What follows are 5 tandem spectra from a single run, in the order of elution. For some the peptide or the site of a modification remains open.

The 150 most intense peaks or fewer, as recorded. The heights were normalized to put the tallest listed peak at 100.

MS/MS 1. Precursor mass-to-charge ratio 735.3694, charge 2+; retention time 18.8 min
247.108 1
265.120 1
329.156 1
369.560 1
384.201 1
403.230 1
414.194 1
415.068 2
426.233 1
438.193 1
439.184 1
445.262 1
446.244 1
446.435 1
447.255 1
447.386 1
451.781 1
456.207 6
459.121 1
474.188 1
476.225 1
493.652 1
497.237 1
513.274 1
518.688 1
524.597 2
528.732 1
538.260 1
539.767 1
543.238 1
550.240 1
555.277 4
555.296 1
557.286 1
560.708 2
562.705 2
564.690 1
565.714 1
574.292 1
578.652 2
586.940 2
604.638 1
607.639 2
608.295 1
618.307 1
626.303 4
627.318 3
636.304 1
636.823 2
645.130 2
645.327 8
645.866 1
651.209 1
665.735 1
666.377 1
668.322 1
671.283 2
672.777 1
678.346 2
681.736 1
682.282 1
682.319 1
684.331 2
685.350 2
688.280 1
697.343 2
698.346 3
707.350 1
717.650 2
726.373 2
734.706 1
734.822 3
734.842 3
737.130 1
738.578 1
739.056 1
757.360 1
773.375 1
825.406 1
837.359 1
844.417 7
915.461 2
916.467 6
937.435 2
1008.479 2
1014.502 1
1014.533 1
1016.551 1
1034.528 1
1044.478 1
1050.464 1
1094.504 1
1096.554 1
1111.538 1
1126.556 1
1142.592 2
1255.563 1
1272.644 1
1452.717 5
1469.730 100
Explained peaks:
  574.292 y5
  645.327 y6 +A
  773.375 y7 +Q
  844.417 y8 +A
  915.461 y9 +A
  1014.533 y10 +V
  1142.592 y11 +Q
  456.207 b4
  555.277 b5 +V
  626.303 b6 +A
  697.343 b7 +A
  825.406 b8 +Q
  627.318 y6-H2O
  414.194 y8-NH3^2
  438.193 b4-H2O
  439.184 b4-NH3
  538.260 b5-NH3
  608.295 b6-H2O
  1008.479 b10-NH3
  726.373 p-H2O^2
  1469.730 p
Best hit: TPEQVAAQAEAAQR (0.90)
Bond coverage: 7 of 13
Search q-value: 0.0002
Specificity: one end was not made by the enzyme
Residues whose order the peaks leave open: T1-E3, E10-R14

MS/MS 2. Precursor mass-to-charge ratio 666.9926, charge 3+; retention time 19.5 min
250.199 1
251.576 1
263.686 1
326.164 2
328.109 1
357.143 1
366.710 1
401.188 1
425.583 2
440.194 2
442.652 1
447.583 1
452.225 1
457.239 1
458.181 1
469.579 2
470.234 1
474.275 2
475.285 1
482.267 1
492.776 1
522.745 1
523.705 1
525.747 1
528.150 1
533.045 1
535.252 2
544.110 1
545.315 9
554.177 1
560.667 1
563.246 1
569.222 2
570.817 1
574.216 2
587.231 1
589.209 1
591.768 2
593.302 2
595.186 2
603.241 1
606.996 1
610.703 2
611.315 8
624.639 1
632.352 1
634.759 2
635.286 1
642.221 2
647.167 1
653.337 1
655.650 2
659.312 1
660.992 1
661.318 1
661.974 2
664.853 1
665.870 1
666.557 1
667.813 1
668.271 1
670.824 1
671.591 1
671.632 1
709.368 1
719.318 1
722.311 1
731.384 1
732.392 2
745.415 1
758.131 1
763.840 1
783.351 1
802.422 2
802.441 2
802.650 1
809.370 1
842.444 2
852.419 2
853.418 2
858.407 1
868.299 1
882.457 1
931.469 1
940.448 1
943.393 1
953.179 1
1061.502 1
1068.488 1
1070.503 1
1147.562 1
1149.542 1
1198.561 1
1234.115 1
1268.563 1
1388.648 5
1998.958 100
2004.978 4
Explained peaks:
  474.275 y3 +K[+57.0215]NR
  545.315 y4 +A
  731.384 y5 +W
  802.422 y6 +A
  931.469 y7 +E
  1147.562 y9 +SE
  1388.648 y12 +PGS
  611.315 b5
  852.419 b8 +PGS
  470.234 b9^2 +S
  1068.488 b10 +E
  1268.563 b12 +EA
  457.239 y7-H2O^2
  593.302 b5-H2O
  525.747 b10-H2O^2
  719.318 b13-NH3^2
  660.992 p-H2O^3
  661.318 p-NH3^3
  1998.958 p
  853.418 b8 isotope
Best hit: ERPIDPGSSEEAWAK[+57.0215]NR (0.40)

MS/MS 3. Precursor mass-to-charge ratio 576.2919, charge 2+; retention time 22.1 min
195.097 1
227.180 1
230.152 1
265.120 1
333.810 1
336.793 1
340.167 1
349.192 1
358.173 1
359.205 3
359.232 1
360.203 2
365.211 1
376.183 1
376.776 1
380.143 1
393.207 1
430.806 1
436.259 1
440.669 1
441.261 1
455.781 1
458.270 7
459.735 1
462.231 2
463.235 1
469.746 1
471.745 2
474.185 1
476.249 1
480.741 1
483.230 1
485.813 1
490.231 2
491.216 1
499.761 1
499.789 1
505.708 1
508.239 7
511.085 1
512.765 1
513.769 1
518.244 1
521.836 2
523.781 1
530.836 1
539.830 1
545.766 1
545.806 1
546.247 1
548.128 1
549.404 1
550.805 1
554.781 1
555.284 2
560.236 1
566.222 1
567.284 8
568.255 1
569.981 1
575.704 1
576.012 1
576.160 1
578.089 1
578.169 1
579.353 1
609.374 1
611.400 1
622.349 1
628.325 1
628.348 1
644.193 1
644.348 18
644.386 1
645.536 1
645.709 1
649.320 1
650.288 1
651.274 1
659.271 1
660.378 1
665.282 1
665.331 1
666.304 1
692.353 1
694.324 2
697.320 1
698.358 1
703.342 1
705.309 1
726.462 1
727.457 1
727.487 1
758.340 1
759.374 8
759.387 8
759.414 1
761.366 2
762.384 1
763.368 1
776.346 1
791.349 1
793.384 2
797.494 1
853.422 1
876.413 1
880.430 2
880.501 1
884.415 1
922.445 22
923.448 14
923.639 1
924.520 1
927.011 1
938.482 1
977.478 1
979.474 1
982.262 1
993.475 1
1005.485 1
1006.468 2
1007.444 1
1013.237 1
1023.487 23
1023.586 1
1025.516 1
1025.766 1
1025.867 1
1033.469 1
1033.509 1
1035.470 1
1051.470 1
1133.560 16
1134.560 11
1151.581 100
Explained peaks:
  359.205 y3 +SPR
  458.270 y4 +V
  644.348 y5 +W
  759.374 y6 +D
  922.445 y7 +Y
  1023.487 y8 +T
  230.152 b2 +KT
  393.207 b3 +Y
  508.239 b4 +D
  694.324 b5 +W
  793.384 b6 +V
  880.430 b7 +S
  977.478 b8 +P
  1005.485 y8-H2O
  1006.468 y8-NH3
  376.183 b3-NH3
  490.231 b4-H2O
  491.216 b4-NH3
  776.346 b6-NH3
  365.211 a3
  567.284 p-H2O^2
  1151.581 p
  265.120 internal TY
  380.143 internal TYD
  566.222 internal TYDW
  923.448 y7 isotope
Best hit: KTYDWVSPR (0.99)
Bond coverage: 8 of 8
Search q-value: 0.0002
Specificity: one end was not made by the enzyme
Residues whose order the peaks leave open: none

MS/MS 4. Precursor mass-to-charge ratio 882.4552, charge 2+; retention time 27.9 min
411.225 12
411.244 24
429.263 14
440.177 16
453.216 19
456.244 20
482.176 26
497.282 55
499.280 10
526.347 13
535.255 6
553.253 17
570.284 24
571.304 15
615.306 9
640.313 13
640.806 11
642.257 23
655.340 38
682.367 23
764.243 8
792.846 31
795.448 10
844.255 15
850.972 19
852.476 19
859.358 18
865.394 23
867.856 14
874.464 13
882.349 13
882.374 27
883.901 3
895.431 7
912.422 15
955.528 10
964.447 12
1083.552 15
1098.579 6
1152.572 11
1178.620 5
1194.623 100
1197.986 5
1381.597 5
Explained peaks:
  497.282 y5
  682.367 y7 +GQ
  795.448 y8 +L
  852.476 y9 +G
  1194.623 y13
  456.244 b5
  570.284 b6 +N
  553.253 b6-NH3
Best hit: GDLAVNPSGTGLGQPGAPR (0.90)
Bond coverage: 6 of 18
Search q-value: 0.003
Specificity: one end was not made by the enzyme
Residues whose order the peaks leave open: G1-V5, P7-T10, G13-Q14, P15-R19

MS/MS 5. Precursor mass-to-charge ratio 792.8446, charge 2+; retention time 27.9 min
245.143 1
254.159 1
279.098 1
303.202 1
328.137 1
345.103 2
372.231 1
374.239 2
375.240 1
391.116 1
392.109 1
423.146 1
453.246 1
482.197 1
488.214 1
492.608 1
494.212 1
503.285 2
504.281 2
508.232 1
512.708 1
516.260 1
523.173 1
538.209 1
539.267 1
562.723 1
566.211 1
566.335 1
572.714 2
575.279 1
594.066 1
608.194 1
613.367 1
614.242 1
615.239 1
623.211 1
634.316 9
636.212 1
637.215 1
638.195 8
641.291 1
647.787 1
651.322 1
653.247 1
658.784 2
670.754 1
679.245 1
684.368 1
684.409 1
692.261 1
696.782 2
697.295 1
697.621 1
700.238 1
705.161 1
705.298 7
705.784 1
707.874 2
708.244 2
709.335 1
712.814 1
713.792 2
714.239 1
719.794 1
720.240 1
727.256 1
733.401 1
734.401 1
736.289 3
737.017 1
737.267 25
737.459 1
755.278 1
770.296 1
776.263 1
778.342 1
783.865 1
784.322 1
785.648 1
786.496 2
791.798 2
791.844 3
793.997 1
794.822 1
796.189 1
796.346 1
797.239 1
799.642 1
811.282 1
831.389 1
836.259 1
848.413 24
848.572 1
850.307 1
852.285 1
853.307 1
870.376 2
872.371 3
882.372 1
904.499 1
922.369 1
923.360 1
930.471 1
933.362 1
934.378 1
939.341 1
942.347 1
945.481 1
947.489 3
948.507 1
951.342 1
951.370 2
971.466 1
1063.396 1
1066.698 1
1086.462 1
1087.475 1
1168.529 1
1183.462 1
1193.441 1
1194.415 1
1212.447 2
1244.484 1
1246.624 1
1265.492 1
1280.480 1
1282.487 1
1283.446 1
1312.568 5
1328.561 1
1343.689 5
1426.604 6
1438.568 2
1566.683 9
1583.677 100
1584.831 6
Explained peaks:
  303.202 y3 +GVK
  374.239 y4 +A
  503.285 y5 +E
  634.316 y6 +M
  733.401 y7 +V
  848.413 y8 +D
  947.489 y9 +V
  1086.462 y10 +D[+23.9581]
  1312.568 y12 +PE
  1426.604 y13 +N
  638.195 b6
  737.267 b7 +V
  852.285 b8 +D
  951.370 b9 +V
  1282.487 b12 +MEA
  1438.568 b14 +GV
  831.389 y8-NH3
  930.471 y9-NH3
  647.787 y12-H2O^2
  705.298 y13-NH3^2
  720.240 b7-NH3
  933.362 b9-H2O
  1193.441 b11-H2O
  1194.415 b11-NH3
  784.322 p-NH3^2
  375.240 y4 isotope
Best hit: SANPEDVDVMEAGVK and an aluminium ion in place of three protons (+23.958 Da), position not fixed by the fragments (0.90)

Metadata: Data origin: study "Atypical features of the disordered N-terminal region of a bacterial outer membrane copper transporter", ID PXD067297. The material is from Caulobacter vibrioides NA1000. Sample details: strain: NA1000; medium: PYE. Proteolysis: trypsin. The instrument used was timsTOF Pro.